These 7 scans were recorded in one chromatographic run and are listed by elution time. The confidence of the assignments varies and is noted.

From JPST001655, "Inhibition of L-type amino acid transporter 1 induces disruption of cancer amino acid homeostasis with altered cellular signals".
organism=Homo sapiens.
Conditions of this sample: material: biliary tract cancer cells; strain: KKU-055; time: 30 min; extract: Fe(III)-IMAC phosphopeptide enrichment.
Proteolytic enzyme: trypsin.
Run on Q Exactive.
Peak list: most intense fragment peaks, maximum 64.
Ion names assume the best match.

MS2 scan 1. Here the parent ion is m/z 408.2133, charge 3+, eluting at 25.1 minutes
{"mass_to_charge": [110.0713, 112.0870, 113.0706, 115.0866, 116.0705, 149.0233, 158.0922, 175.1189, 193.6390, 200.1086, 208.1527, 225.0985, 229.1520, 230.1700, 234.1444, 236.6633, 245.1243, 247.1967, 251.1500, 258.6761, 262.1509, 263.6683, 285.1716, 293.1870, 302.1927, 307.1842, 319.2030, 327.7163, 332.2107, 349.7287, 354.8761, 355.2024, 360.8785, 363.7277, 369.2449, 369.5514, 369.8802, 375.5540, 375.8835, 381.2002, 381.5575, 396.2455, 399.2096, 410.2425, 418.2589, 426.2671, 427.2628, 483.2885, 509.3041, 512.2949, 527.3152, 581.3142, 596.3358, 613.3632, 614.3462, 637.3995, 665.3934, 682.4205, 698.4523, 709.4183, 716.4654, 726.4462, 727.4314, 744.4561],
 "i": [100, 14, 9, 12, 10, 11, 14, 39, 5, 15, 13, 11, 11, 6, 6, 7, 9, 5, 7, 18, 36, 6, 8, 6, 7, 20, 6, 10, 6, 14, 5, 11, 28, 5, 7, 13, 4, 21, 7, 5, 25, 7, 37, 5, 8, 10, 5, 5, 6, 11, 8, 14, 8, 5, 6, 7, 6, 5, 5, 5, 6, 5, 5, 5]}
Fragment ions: 110.0713 -> H immonium; 112.0870 -> R-NH3 immonium; 158.0922 -> y1-NH3; 175.1189 -> y1; 193.6390 -> b1^2+; 200.1086 -> y3^2+; 225.0985 -> HS internal; 230.1700 -> whole tag; 245.1243 -> y2-NH3; 251.1500 -> LH internal; 262.1509 -> y2; 263.6683 -> b3-H2O^2+; 307.1842 -> b4-H3PO4^2+; 363.7277 -> b5-H3PO4^2+; 375.5540 -> precursor-H3PO4^3+; 381.2002 -> y3-H2O; 399.2096 -> y3; 426.2671 -> b2-NH3; 512.2949 -> y4; 527.3152 -> b3-NH3; 581.3142 -> y5-H3PO4; 613.3632 -> b4-H3PO4; 726.4462 -> b5-H3PO4
Possible peptides:
#1 (tmt)-RGTS(ph)LHSR - fairly confident, 85%
#2 (tmt)-RGT(ph)SLHSR - doubtful, 10%
Same sequence; the site is what is uncertain.
Calculated mass: 1221.6182 Da; Precursor mass error: -0.1 ppm

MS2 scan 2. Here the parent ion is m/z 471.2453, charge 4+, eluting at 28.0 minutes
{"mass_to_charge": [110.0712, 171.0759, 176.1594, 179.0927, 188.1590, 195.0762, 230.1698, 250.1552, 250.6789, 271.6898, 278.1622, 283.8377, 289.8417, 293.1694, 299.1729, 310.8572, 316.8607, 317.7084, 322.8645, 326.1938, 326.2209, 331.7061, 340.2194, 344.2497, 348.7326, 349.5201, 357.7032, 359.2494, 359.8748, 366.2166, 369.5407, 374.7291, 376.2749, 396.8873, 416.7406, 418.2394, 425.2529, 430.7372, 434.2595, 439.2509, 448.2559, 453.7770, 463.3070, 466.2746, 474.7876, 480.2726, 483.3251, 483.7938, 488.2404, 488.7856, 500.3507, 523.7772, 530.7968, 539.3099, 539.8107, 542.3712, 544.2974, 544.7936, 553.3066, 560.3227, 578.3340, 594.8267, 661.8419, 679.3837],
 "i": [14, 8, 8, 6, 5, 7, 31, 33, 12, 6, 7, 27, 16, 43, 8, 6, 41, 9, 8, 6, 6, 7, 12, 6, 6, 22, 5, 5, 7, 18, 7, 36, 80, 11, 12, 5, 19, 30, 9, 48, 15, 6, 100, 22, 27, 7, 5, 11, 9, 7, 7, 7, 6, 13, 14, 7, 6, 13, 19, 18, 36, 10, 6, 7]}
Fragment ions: 110.0712 -> H immonium; 230.1698 -> whole tag; 271.6898 -> b2^2+; 331.7061 -> b3-NH3^2+; 340.2194 -> b3^2+; 359.2494 -> y1-NH3; 374.7291 -> b4-H3PO4^2+; 376.2749 -> y1; 439.2509 -> b5-H3PO4^2+; 463.3070 -> y2; 488.2404 -> b5^2+; 488.7856 -> b6-H3PO4^2+; 542.3712 -> b2; 553.3066 -> b7-H3PO4^2+; 560.3227 -> y3-H2O; 578.3340 -> y3; 679.3837 -> y4
Possible peptides:
#1 (tmt)-RRHS(ph)EVETDSK(tmt) - confident, 99%
Calculated mass: 1880.9511 Da; Precursor mass error: +0.5 ppm

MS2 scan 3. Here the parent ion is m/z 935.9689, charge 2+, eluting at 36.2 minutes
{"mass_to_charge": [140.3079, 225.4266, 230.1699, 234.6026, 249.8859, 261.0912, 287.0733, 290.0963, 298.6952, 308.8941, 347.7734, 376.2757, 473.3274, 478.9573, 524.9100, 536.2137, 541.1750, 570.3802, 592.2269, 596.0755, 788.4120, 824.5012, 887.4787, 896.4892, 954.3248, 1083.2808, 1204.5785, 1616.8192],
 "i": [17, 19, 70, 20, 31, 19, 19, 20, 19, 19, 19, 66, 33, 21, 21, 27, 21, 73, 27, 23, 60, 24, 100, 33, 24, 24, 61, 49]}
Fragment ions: 230.1699 -> whole tag; 376.2757 -> y1; 473.3274 -> y2; 570.3802 -> y3; 788.4120 -> b5
Possible peptides:
#1 (tmt)-RASEDTTSGS(ph)PPK(tmt) - tentative, 45%
#2 (tmt)-RASEDTTS(ph)GSPPK(tmt) - doubtful, 15%
#3 (tmt)-RASEDTT(ph)SGSPPK(tmt) - doubtful, 15%
#4 (tmt)-RASEDT(ph)TSGSPPK(tmt) - doubtful, 10%
Same sequence; the site is what is uncertain.

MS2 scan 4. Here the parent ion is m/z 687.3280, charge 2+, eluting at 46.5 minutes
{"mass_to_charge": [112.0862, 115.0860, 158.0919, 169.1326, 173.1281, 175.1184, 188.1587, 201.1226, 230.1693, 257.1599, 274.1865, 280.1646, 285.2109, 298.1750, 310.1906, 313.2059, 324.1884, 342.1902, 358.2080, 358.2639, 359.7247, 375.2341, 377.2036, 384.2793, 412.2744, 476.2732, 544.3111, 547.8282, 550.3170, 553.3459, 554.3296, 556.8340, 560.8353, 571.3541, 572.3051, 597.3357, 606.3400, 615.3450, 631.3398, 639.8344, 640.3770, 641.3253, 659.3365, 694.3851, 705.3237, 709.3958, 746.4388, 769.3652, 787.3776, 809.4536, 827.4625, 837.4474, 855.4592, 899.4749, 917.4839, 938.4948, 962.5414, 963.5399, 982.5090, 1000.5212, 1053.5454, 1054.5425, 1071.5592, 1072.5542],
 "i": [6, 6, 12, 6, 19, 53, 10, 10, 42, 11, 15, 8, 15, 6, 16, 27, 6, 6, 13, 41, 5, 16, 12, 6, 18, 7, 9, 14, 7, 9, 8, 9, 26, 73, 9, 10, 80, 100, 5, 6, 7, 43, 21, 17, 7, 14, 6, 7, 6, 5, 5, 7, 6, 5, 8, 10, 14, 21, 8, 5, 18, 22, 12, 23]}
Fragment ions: 112.0862 -> R-NH3 immonium; 158.0919 -> y1-NH3; 175.1184 -> y1; 230.1693 -> whole tag; 257.1599 -> y2-NH3; 274.1865 -> y2; 280.1646 -> PVT-H2O internal; 298.1750 -> PVT internal; 358.2080 -> y3-NH3; 375.2341 -> y3; 377.2036 -> b1; 412.2744 -> b2-CH4SO; 476.2732 -> b2; 553.3459 -> y5-H2O; 554.3296 -> y5-NH3; 571.3541 -> y5; 572.3051 -> b3-CH4SO; 640.3770 -> y6-H3PO4; 705.3237 -> b4-H3PO4; 899.4749 -> y8-H3PO4
Possible peptides:
#1 (tmt)-M(ox)VC(cam)S(ph)PVTVR - confident, 99%
Calculated mass: 1372.6447 Da; Precursor mass error: -2.4 ppm

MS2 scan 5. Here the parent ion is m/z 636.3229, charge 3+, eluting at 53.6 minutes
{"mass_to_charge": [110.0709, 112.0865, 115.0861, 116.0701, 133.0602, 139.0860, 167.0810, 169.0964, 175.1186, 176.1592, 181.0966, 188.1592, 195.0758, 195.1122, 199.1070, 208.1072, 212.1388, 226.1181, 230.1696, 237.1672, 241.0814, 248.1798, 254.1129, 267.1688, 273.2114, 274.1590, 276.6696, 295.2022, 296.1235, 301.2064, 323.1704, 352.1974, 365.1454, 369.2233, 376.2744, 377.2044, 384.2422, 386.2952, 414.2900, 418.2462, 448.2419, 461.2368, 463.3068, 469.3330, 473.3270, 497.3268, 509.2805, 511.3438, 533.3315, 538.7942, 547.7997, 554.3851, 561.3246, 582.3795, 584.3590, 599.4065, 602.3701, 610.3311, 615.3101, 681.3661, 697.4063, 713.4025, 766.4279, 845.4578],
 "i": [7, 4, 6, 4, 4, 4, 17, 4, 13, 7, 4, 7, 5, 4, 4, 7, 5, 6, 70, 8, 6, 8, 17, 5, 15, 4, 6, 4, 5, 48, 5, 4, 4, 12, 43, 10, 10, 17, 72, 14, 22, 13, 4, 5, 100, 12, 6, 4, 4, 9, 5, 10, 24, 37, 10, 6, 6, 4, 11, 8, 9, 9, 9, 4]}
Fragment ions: 169.0964 -> PA internal; 181.0966 -> PT-H2O internal; 199.1070 -> PT internal; 230.1696 -> whole tag; 237.1672 -> y2^2+; 273.2114 -> a1; 301.2064 -> b1; 376.2744 -> y1; 386.2952 -> a2; 414.2900 -> b2; 473.3270 -> y2; 511.3438 -> b3; 554.3851 -> a4; 582.3795 -> b4; 584.3590 -> y3-H2O; 602.3701 -> y3; 697.4063 -> b5; 713.4025 -> y4-NH3; 766.4279 -> b6-H3PO4; 845.4578 -> y5
Possible peptides:
#1 (tmt)-AIPADS(ph)PTDQEPK(tmt) - fairly confident, 95%
Calculated mass: 1905.9491 Da; Precursor mass error: -1.2 ppm

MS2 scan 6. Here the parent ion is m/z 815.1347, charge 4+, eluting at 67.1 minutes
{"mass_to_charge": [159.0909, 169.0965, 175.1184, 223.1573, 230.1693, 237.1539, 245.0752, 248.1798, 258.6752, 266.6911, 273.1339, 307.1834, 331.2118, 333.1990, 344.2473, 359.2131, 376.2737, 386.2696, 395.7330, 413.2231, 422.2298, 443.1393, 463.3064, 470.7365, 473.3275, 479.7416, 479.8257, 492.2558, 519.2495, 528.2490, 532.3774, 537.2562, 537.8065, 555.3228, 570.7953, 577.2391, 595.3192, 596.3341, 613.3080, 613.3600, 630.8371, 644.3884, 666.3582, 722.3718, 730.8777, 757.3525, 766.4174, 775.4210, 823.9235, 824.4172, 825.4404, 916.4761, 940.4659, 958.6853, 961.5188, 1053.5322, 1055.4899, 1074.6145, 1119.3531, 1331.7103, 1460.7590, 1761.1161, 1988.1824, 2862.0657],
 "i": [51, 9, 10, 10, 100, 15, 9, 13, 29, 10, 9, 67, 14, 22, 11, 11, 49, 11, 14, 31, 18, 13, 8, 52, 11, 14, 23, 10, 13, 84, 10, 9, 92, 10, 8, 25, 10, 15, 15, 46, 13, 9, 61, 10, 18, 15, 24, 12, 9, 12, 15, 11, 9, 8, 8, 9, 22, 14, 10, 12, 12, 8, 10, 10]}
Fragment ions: 159.0909 -> W immonium; 230.1693 -> whole tag; 237.1539 -> b2^2+; 266.6911 -> y2^2+; 307.1834 -> b4-H3PO4^2+; 331.2118 -> y3^2+; 376.2737 -> y1; 386.2696 -> b1; 395.7330 -> y4^2+; 413.2231 -> b6-H3PO4^2+; 443.1393 -> PDDD internal; 470.7365 -> b7-H3PO4^2+; 528.2490 -> b8-H3PO4^2+; 532.3774 -> y2; 537.8065 -> y7^2+; 577.2391 -> b8^2+; 595.3192 -> y8^2+; 613.3080 -> b10-H3PO4^2+; 613.3600 -> b4-H3PO4; 630.8371 -> y9^2+; 644.3884 -> y3-NH3; 666.3582 -> y10^2+; 722.3718 -> y11-NH3^2+; 730.8777 -> y11^2+; 757.3525 -> b13-H3PO4^2+; 823.9235 -> y12^2+; 825.4404 -> b6-H3PO4; 940.4659 -> b7-H3PO4; 961.5188 -> y6; 1055.4899 -> b8-H3PO4; 1074.6145 -> y7; 1331.7103 -> y10; 1460.7590 -> y11
Possible peptides:
#1 (tmt)-RSAS(ph)PDDDLGSSNWEAADLGNEERK(tmt) - confident, 98%
Calculated mass: 3256.5039 Da; Precursor mass error: +1.8 ppm

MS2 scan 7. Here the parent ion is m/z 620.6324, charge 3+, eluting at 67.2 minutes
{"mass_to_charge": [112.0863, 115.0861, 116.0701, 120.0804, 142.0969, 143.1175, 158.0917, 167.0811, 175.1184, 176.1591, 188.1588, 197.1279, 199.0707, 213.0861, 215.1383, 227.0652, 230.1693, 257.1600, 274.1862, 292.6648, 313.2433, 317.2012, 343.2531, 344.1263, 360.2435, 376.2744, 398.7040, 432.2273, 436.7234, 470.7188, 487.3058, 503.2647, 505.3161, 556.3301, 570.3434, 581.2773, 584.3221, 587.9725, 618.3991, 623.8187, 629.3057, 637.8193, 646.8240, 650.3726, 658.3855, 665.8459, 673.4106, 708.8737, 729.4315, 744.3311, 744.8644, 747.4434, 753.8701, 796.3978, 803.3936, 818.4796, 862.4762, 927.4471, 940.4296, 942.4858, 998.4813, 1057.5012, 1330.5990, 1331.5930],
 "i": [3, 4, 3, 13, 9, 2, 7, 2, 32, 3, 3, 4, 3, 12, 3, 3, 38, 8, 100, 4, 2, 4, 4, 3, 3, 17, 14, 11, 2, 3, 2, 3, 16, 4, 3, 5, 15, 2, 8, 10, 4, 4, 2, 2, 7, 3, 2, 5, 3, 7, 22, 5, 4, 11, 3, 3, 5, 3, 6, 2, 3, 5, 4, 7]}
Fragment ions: 112.0863 -> R-NH3 immonium; 120.0804 -> F immonium; 158.0917 -> y1-NH3; 175.1184 -> y1; 230.1693 -> whole tag; 257.1600 -> y2-NH3; 274.1862 -> y2; 317.2012 -> b1; 432.2273 -> b2; 503.2647 -> b3; 581.2773 -> b10-H3PO4^2+; 587.9725 -> precursor-H3PO4^3+; 629.3057 -> b5-H3PO4; 637.8193 -> b11-H3PO4^2+; 658.3855 -> y6; 665.8459 -> y13-H3PO4^2+; 744.3311 -> b6-H3PO4; 744.8644 -> b13-H3PO4^2+; 862.4762 -> y8
Possible peptides:
#1 (tmt)-SDAS(ph)GDRGFGLVDVR - confident, 99%
Calculated mass: 1858.8777 Da; Precursor mass error: -1.3 ppm